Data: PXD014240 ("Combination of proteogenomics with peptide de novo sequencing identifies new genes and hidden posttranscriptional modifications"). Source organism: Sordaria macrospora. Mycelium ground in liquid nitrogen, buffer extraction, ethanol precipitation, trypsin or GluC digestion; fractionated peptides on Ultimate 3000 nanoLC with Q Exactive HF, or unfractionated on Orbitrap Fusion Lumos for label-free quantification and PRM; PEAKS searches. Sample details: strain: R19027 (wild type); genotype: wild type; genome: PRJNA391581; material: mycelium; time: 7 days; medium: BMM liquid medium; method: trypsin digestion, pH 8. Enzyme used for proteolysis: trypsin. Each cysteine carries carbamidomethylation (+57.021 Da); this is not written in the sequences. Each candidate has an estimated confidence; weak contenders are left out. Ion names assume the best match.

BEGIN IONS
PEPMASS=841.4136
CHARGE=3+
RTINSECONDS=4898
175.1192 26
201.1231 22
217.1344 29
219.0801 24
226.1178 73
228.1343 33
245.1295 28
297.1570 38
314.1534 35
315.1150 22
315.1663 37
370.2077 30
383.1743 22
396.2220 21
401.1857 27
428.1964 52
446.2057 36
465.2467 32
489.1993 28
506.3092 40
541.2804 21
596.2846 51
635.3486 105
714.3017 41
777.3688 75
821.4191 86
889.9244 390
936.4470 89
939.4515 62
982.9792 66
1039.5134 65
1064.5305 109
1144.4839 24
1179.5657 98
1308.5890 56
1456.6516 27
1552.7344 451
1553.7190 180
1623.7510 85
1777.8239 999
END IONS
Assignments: 175.1192 [y1 +R]; 506.3092 [y4 +ALF]; 635.3486 [y5 +E]; 821.4191 [y7 +AD]; 936.4470 [y8 +D]; 1064.5305 [y9 +K]; 1179.5657 [y10 +D]; 1308.5890 [y11 +E]; 1552.7344 [y13 +PF]; 1623.7510 [y14 +A]; 1777.8239 [y16 +PG]; 228.1343 [b3 +GGL]; 315.1663 [b4 +S]; 446.2057 [b5 +M]; 297.1570 [b4-H2O]; 428.1964 [b5-H2O]; 541.2804 [b6-H2O]; 201.1231 [int(LS)]; 219.0801 [int(SM)]; 226.1178 [int(PGA)]; 245.1295 [int(ML)]; 489.1993 [int(PFED)]
Candidates:
#1 GGLSMLSVPGAPFEDKDADEALFR, 99%
Calculated mass: 2521.2159 Da; Backbone bonds with an ion: 14 of 23; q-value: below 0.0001; Order not fixed by the main ion series: G1-L3, L6-V8, P9-G10, P12-F13, A18-D19, A21-F23